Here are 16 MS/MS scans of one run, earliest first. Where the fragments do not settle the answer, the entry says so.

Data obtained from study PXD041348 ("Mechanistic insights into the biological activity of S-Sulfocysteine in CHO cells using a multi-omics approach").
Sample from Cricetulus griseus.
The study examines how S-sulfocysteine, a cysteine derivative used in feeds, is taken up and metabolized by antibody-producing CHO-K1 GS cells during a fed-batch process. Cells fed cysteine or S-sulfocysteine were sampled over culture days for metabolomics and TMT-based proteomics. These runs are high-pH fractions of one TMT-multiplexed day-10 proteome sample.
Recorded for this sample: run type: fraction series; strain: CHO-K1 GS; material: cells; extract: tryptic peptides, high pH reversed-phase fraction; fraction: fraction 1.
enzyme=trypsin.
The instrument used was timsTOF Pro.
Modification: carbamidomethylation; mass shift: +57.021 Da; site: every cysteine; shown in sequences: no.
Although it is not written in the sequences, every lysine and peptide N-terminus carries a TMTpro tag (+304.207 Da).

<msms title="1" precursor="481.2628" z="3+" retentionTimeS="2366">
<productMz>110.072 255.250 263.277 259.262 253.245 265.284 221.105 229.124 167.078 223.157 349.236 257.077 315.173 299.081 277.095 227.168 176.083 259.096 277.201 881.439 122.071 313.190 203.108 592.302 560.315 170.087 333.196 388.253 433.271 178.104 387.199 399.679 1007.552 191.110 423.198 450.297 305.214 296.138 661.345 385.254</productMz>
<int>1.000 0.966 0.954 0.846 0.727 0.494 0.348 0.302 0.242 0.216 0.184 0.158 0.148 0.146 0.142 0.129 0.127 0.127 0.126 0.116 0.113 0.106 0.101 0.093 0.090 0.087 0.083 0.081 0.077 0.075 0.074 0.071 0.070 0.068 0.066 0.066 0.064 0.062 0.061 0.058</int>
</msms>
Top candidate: QQETEHLPR
Match probability: 90%
Competing matches: -
Explained intensity: 15%
Measured neutral mass: 1440.767 Da
Fragment assignments: y3 = 385.254, y7 = 881.439, b1 = 433.271, imm. H = 110.072, cleaved tag = 305.214

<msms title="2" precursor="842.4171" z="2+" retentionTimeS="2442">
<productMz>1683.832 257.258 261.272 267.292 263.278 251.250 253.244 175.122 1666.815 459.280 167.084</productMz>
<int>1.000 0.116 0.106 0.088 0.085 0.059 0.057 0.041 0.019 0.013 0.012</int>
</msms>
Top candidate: GAQTQTQEEMTR
Match probability: 60%
Competing matches: -
Measured neutral mass: 1682.820 Da
Fragment assignments: y1 = 175.122, precursor = 1683.832

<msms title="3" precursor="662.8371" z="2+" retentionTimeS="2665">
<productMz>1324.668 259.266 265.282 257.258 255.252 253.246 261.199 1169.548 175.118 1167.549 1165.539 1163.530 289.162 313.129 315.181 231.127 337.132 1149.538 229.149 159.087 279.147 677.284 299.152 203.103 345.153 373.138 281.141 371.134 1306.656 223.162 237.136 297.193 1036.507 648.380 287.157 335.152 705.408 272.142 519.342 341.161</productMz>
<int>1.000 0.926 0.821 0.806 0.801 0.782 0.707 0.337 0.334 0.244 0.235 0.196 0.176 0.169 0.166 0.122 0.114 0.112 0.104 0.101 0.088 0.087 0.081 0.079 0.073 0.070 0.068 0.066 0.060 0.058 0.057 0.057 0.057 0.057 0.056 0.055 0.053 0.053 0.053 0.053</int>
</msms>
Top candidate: LTEGESDNR
Match probability: 90%
Competing matches: -
Explained intensity: 19%
Protein's organism: Cricetulus griseus
Measured neutral mass: 1323.660 Da
Fragment assignments: y1 = 175.118, y2 = 289.162, y6 = 677.284, b2 = 519.342, b3 = 648.380, b4 = 705.408, b7 = 1036.507, precursor = 1324.668

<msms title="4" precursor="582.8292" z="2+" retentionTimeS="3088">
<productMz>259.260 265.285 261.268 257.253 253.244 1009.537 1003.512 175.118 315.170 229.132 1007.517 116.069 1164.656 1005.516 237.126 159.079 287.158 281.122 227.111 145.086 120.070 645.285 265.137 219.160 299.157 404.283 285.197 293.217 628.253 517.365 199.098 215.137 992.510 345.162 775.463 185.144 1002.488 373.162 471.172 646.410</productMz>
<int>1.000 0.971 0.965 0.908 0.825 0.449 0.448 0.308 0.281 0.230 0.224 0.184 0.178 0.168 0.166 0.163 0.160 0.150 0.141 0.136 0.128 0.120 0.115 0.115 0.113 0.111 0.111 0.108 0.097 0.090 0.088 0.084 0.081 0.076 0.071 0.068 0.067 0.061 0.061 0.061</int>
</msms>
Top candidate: VIEENTR
Match probability: 90%
Competing matches: -
Explained intensity: 8%
Protein's organism: Cricetulus griseus
Measured neutral mass: 1163.644 Da
Fragment assignments: y1 = 175.118, b1 = 404.283, b2 = 517.365, b3 = 646.410, b4 = 775.463, precursor = 1164.656

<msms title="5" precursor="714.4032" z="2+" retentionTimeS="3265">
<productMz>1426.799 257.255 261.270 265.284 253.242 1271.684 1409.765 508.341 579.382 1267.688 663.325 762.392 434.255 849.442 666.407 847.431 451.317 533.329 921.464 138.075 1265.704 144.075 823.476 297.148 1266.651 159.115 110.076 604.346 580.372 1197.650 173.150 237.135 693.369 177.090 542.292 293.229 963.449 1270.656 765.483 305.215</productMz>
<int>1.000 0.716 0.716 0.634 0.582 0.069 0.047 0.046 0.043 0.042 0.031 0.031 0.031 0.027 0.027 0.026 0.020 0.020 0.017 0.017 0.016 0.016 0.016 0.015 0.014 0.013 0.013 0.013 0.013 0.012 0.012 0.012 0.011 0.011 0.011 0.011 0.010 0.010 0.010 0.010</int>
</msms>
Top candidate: DNEVSAGK
Match probability: 90%
Competing matches: -
Explained intensity: 6%
Measured neutral mass: 1426.792 Da
Fragment assignments: y1 = 451.317, y2 = 508.341, y3 = 579.382, y4 = 666.407, y5 = 765.483, b3 = 663.325, b4 = 762.392, b5 = 849.442, cleaved tag = 305.215

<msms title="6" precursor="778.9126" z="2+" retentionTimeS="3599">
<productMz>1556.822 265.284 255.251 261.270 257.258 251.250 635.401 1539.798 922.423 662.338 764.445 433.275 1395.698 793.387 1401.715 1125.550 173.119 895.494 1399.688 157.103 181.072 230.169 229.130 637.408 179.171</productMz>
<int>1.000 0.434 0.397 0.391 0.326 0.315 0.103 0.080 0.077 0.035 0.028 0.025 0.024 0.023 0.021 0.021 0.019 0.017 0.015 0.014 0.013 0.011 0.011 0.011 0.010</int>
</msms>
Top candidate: QNDMEPSK
Match probability: 90%
Competing matches: -
Explained intensity: 38%
Measured neutral mass: 1555.811 Da
Fragment assignments: y3 = 635.401, y4 = 764.445, y5 = 895.494, b1 = 433.275, b3 = 662.338, b4 = 793.387, b5 = 922.423, precursor = 1556.822

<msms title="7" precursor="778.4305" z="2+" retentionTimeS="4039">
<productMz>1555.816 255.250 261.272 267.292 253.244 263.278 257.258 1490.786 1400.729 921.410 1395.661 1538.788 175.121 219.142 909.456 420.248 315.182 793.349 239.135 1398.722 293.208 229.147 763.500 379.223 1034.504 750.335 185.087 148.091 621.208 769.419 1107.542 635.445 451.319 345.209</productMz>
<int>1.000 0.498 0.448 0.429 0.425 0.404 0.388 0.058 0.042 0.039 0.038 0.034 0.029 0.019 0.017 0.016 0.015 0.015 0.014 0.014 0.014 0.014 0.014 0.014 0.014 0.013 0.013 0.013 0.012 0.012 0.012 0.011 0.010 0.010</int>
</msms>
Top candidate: DDEEQIAK
Match probability: 90%
Competing matches: -
Explained intensity: 3%
Measured neutral mass: 1554.846 Da
Fragment assignments: y1 = 451.319, y3 = 635.445, y4 = 763.500, b1 = 420.248, b4 = 793.349, b5 = 921.410, b6 = 1034.504, precursor-H2O++ = 769.419

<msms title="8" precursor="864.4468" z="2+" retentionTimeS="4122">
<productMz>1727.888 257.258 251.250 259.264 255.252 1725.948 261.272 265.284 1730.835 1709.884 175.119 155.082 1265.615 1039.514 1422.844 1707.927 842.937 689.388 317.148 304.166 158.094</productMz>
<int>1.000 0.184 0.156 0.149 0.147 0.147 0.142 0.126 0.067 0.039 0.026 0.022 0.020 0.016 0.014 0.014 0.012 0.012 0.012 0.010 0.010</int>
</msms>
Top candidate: GTPEPGPINAADER
Match probability: 90%
Competing matches: -
Explained intensity: 47%
Protein's organism: Cricetulus griseus
Measured neutral mass: 1726.879 Da
Fragment assignments: y1 = 175.119, y2 = 304.166, y10 = 1039.514, y12 = 1265.615, b4 = 689.388, y1-NH3 = 158.094, precursor = 1727.888

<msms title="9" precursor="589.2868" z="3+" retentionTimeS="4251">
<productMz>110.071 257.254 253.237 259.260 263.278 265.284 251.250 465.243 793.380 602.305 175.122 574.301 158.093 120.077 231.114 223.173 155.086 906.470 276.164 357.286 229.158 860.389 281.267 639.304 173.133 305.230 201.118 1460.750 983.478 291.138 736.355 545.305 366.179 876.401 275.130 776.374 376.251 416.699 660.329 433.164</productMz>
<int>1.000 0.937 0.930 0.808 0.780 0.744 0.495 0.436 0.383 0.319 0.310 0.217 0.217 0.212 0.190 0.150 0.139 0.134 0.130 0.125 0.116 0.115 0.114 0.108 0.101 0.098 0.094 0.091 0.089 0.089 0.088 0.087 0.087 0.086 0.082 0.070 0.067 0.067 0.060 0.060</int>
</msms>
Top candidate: CHEEIGPFTDTR
Match probability: 99%
Competing matches: -
Explained intensity: 34%
Measured neutral mass: 1764.839 Da
Fragment assignments: y1 = 175.122, y2 = 276.164, y5 = 639.304, y6 = 736.355, y7 = 793.380, y8 = 906.470, b1 = 465.243, b2 = 602.305, b3++ = 366.179, b4 = 860.389, y1-NH3 = 158.093, a2 = 574.301, imm. H = 110.071

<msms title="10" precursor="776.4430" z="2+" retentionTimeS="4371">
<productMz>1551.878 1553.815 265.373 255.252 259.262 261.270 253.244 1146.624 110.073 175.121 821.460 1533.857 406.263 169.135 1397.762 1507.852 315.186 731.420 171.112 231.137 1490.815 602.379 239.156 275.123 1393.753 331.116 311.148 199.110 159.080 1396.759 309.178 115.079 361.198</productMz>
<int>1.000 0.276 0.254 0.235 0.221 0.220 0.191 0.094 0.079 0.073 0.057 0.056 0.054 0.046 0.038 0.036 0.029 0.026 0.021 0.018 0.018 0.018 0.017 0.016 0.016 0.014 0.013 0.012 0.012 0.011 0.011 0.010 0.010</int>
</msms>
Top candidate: TPVEPEVAIHR
Match probability: 90%
Competing matches: -
Explained intensity: 44%
Measured neutral mass: 1550.871 Da
Fragment assignments: y1 = 175.121, y7 = 821.460, y10 = 1146.624, b1 = 406.263, b3 = 602.379, b4 = 731.420, precursor = 1551.878, imm. H = 110.073

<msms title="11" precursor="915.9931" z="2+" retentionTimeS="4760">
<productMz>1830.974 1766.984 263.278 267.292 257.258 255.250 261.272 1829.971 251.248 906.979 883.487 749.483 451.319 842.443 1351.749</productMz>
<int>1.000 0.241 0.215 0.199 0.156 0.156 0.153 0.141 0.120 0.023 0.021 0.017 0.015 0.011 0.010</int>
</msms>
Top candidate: GEESLM[+15.9949]DAQVK
Match probability: 60%
Competing matches: -
Measured neutral mass: 1829.972 Da
Fragment assignments: y1 = 451.319, y4 = 749.483, precursor-H2O++ = 906.979, precursor = 1830.974

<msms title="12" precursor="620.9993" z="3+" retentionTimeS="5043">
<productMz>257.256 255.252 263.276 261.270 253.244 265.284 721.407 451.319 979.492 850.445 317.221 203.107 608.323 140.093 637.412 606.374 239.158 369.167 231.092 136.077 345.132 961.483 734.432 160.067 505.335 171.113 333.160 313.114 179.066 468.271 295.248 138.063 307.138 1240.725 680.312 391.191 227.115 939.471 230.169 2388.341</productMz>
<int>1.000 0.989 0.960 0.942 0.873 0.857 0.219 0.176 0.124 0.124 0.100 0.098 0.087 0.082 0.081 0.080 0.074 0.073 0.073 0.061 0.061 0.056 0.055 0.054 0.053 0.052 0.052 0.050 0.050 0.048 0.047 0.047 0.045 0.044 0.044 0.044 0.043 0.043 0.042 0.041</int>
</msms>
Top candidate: TVTDEEMNSVK
Match probability: 90%
Competing matches: -
Explained intensity: 12%
Measured neutral mass: 1859.976 Da
Fragment assignments: y1 = 451.319, y3 = 637.412, b2 = 505.335, b3 = 606.374, b4 = 721.407, b5 = 850.445, b6 = 979.492, y4-NH3 = 734.432, b6-H2O = 961.483

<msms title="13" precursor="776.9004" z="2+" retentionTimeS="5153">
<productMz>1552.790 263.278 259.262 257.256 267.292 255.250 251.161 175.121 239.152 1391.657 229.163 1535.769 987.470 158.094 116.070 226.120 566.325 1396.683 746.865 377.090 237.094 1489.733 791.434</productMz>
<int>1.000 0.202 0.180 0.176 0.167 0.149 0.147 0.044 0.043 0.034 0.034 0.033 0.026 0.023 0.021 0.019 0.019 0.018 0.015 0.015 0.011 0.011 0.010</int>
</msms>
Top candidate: NFPQLSEEER
Match probability: 90%
Competing matches: -
Explained intensity: 47%
Measured neutral mass: 1551.786 Da
Fragment assignments: y1 = 175.121, y8 = 987.470, b2 = 566.325, b4 = 791.434, y1-NH3 = 158.094, precursor = 1552.790

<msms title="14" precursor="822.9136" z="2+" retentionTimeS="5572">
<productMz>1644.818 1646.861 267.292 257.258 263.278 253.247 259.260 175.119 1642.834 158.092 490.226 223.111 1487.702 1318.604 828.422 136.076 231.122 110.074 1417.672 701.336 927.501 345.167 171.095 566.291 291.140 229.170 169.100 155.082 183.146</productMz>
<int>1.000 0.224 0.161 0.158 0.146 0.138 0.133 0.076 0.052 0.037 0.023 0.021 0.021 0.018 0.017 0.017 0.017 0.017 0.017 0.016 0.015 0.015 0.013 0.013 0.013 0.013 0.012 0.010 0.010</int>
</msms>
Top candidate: CTYVVLDEADR
Match probability: 90%
Competing matches: -
Explained intensity: 49%
Protein's organism: Cricetulus griseus
Measured neutral mass: 1643.813 Da
Fragment assignments: y1 = 175.119, y4 = 490.226, b2 = 566.291, b4 = 828.422, b5 = 927.501, y1-NH3 = 158.092, precursor = 1644.818, imm. Y = 136.076

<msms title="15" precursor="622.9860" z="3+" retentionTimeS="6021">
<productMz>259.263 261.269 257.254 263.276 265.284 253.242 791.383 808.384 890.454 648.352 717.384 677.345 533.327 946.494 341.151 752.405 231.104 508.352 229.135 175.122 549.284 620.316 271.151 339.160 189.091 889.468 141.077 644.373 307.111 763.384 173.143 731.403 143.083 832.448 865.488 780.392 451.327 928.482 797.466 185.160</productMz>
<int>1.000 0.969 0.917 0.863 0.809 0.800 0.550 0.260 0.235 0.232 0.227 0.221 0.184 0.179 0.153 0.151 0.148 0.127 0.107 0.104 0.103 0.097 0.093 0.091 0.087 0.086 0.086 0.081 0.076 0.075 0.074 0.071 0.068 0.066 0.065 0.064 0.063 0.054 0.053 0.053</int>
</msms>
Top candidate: LDDCLGGTSEVIQR
Match probability: 90%
Competing matches: -
Explained intensity: 14%
Measured neutral mass: 1865.936 Da
Fragment assignments: y1 = 175.122, y5 = 644.373, y6 = 731.403, y7 = 832.448, y8 = 889.468, y9 = 946.494, b2 = 533.327, b3 = 648.352, b4 = 808.384, y9-H2O = 928.482, a4 = 780.392
Probably co-isolated: DEAGNVLLEDGK, 3+, precursor 623.35. Ions: b2 = 549.284, b4 = 677.345, y4 = 752.405, b5 = 791.383, b6 = 890.454

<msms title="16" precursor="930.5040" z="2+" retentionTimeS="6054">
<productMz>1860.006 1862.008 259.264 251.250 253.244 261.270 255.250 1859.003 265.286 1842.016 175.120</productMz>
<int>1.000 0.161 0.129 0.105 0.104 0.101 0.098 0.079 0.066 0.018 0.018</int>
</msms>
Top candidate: VSTNPSVEDEPLLR
Match probability: 60%
Competing matches: -
Measured neutral mass: 1858.993 Da
Fragment assignments: y1 = 175.120, precursor = 1860.006